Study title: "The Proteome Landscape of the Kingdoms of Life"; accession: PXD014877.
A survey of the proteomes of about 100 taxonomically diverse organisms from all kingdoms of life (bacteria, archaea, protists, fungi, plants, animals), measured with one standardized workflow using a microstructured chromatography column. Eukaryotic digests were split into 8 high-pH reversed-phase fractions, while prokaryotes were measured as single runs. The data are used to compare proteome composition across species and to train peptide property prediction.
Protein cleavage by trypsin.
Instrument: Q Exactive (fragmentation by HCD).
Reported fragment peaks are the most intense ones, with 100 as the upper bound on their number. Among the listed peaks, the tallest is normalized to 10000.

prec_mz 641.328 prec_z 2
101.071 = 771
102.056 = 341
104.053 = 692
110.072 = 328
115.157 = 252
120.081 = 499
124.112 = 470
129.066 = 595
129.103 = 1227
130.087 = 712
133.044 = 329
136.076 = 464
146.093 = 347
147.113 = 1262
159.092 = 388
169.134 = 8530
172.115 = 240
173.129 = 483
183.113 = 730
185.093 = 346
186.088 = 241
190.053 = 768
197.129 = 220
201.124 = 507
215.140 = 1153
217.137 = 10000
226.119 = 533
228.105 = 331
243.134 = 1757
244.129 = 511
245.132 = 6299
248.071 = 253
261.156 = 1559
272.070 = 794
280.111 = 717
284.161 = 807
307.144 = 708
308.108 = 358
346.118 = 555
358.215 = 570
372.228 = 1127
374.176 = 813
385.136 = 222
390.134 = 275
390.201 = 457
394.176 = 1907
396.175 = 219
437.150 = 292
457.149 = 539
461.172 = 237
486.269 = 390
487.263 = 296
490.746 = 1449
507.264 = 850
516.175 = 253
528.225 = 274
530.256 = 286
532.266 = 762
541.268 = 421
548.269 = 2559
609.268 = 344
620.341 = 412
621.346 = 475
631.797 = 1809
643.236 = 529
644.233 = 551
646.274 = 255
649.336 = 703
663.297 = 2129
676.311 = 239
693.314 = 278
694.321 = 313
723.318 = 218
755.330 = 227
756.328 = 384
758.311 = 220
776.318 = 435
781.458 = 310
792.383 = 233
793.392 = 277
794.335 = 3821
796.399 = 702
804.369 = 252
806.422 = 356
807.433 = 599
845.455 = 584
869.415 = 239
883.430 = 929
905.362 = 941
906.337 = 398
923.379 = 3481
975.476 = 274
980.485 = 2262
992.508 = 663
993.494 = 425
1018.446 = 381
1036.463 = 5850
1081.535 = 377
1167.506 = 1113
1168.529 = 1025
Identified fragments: y1 147.11 | y3 372.23 | y4 486.27 | y5 649.34 | y7 883.43 | y8 980.49 | y8++ 490.75 | y9 1081.54 | y9++ 541.27 | b2 201.12 | b7 796.40 | y1-H2O 129.10 | y1-NH3 130.09 | y9-H2O++ 532.27 | b2-H2O 183.11 | b3-H2O 284.16 | a2 173.13 | immonium Q 101.07 | immonium F 120.08 | immonium Y 136.08
Peptide call: ISTPSFYNPQK
Chance of being right: 0.99
Formula: C59H88N14O18 | Theoretical neutral mass: 1280.6401 Da | Cleavages seen: 7 of 10 | Source protein: Zyxin (ZYX, Q04584) | Protein positions: 19-29 | Residues the ladder does not order: I1-S2, S5-F6, P9-Q10